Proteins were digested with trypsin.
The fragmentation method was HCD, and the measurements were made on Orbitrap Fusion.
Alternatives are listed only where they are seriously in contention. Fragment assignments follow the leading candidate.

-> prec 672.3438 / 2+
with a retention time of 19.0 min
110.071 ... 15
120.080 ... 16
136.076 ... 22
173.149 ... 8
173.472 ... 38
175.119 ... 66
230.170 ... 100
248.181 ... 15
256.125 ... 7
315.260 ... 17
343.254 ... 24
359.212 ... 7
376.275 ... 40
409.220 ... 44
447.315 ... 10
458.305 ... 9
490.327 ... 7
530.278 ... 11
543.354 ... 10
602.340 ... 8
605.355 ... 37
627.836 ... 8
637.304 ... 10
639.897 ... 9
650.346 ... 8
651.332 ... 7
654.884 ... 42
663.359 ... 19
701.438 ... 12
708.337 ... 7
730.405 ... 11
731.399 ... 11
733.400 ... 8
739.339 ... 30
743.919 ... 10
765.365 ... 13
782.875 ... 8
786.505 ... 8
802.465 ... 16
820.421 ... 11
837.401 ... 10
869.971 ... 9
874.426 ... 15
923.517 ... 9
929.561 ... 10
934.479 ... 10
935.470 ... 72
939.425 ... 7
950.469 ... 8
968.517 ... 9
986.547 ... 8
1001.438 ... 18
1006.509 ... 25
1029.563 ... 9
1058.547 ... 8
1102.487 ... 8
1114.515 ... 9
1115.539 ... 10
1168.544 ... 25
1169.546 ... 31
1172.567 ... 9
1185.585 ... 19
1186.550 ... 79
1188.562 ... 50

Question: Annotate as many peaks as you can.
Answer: 175.119 (y(1)+) | 409.220 (y(3)+) | 739.339 (y(6)+) | 1001.438 (y(8)+) | 343.254 (b(1)+) | 490.327 (b(2)+) | 605.355 (b(3)+) | 733.400 (b(4)+) | 935.470 (b(6)+) | 1006.509 (b(7)+) | 315.260 (a(1)+) | 120.080 (immonium F) | 136.076 (immonium Y) | 230.170 (cleaved tag)

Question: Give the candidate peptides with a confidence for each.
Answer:
- (+229.16)-LFDQSDAYR (99%)

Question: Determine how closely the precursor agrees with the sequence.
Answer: Since the calculated m/z is 672.3433, the error works out to +0.8 ppm.

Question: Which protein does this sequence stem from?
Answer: DNA-directed RNA polymerase subunit beta (CHLRE_02g075150v5, A0A2K3E045), residues 1540 to 1548 (shared; other genes: 1).